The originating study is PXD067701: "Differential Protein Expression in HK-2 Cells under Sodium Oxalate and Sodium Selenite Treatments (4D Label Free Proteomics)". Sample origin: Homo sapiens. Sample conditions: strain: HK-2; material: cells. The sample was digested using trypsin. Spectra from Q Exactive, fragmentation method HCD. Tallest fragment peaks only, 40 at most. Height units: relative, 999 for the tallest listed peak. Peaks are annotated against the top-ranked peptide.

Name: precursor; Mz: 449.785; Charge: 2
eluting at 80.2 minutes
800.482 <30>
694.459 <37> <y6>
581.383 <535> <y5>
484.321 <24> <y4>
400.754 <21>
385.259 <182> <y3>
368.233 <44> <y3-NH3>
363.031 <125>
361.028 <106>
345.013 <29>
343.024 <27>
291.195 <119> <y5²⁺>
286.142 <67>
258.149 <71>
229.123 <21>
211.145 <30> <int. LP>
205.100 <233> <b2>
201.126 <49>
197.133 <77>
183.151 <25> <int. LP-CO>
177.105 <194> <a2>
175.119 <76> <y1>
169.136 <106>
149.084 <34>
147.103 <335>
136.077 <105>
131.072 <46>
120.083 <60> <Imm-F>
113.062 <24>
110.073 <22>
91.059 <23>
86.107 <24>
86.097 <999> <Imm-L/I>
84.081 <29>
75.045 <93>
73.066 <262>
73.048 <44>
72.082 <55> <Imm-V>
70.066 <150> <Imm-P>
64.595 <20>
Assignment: GFLPVPLR
Match probability: 0.99
Explained intensity: 61% | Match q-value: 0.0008 | From protein: Procollagen galactosyltransferase 1 (COLGALT1, Q8NBJ5) | Position in protein: 289-296 | Neutral mass: 897.555 Da | Cleavage: one end was not made by the enzyme